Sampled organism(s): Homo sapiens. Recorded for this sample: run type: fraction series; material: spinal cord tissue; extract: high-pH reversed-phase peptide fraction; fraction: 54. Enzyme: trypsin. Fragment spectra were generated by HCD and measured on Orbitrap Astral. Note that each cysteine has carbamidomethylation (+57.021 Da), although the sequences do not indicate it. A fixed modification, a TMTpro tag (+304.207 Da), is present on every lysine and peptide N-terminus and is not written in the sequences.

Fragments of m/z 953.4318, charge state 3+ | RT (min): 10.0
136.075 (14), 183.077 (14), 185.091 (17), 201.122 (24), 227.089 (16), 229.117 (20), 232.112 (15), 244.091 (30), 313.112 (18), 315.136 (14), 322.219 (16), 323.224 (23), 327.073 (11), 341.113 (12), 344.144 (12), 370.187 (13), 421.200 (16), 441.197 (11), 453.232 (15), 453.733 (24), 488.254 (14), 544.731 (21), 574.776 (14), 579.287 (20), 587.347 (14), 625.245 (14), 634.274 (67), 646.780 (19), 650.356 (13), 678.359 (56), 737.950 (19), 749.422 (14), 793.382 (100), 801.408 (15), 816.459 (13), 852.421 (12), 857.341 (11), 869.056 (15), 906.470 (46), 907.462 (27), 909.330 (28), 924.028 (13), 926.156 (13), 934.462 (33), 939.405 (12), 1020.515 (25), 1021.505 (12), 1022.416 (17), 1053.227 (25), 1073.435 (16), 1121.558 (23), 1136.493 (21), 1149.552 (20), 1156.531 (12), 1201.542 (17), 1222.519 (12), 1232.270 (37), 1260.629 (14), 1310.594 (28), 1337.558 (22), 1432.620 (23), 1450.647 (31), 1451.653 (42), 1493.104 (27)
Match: NCVDINECVLN[Deamidated]SLLCDNGQCR
Estimated probability: 40%
Fragment ions: 232.112 is y(3)++, 579.287 is b(2), 634.274 is y(5), 650.356 is a(3), 678.359 is b(3), 793.382 is b(4), 906.470 is b(5), 909.330 is y(7), 1020.515 is b(6), 1022.416 is y(8), 1121.558 is a(7), 1149.552 is b(7), 1222.519 is y(10), 1337.558 is y(11), 1432.620 is y(12)-H2O, 1450.647 is y(12), 1451.653 is y(12) isotope